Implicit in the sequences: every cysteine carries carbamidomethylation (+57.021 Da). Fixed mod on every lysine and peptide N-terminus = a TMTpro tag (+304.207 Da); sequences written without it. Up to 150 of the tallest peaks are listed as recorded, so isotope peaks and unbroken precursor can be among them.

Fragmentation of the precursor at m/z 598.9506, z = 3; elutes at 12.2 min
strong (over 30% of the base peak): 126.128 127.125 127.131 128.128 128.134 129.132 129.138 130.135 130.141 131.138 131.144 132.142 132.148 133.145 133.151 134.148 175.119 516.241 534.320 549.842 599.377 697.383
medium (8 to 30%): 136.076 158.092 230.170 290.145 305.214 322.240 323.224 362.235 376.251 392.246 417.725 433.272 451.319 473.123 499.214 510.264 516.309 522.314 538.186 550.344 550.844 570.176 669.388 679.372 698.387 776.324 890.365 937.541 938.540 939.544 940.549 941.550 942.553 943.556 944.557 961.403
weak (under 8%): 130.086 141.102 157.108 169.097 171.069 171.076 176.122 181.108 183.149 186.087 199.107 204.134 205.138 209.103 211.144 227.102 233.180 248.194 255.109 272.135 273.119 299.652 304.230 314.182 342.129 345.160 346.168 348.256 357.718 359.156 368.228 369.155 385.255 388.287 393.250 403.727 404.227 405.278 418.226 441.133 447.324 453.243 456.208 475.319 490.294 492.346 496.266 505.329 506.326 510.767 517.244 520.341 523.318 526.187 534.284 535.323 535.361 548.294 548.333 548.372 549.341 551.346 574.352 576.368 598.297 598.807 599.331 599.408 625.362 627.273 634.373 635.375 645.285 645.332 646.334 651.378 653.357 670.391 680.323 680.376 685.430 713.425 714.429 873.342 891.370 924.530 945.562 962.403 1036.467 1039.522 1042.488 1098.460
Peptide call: AGTYHANMEPEDR (99%)
Modifications: only the fixed ones
Order not shown by the fragments: P10-E11
Annotation: 130.135 -> reporter ion | 131.138 -> reporter ion | 129.138 -> reporter ion | 134.148 -> reporter ion | 175.119 -> y1 | 130.141 -> reporter ion | 697.383 -> b4 | 133.151 -> reporter ion | 128.134 -> reporter ion | 128.128 -> reporter ion | 126.128 -> reporter ion | 127.131 -> reporter ion | 133.145 -> reporter ion | 132.148 -> reporter ion | 132.142 -> reporter ion | 131.144 -> reporter ion | 516.241 -> y4 | 534.320 -> b3 | 129.132 -> reporter ion | 127.125 -> reporter ion | 290.145 -> y2 | 305.214 -> cleaved tag | 669.388 -> a4 | 961.403 -> y8 | 136.076 -> immonium Y | 679.372 -> b4-H2O | 376.251 -> b1 | 890.365 -> y7 | 417.725 -> b5 2+ | 499.214 -> y4-NH3 | 516.309 -> b3-H2O | 433.272 -> b2 | 698.387 -> b4 isotope | 158.092 -> y1-NH3 | 510.264 -> b7 2+ | 776.324 -> y6 | 342.129 -> internal-PED | 227.102 -> internal-EP | 209.103 -> internal-HA | 506.326 -> a3 | 535.323 -> b3 isotope | 962.403 -> y8 isotope | 517.244 -> y4 isotope | 176.122 -> y1 isotope | 453.243 -> b6 2+ | 273.119 -> y2-NH3 | 181.108 -> internal-HA-CO | 873.342 -> y7-NH3 | 418.226 -> b5 2+ isotope | 670.391 -> a4 isotope | 645.285 -> y5 | 199.107 -> internal-EP-CO | 627.273 -> y5-H2O | 348.256 -> a1 | 1098.460 -> y9 | 186.087 -> internal-AN | 891.370 -> y7 isotope | 680.376 -> b4-H2O isotope | 510.767 -> b7 2+ isotope | 157.108 -> y1-H2O | 405.278 -> a2 | 272.135 -> y2-H2O | 680.323 -> b10-NH3 2+

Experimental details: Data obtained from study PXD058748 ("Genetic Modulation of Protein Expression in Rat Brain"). Sampled organism(s): Rattus norvegicus. The sample: material: whole brain. Proteolysis was carried out with trypsin. The peptide ions were fragmented by HCD; the mass spectrometer was Orbitrap Fusion.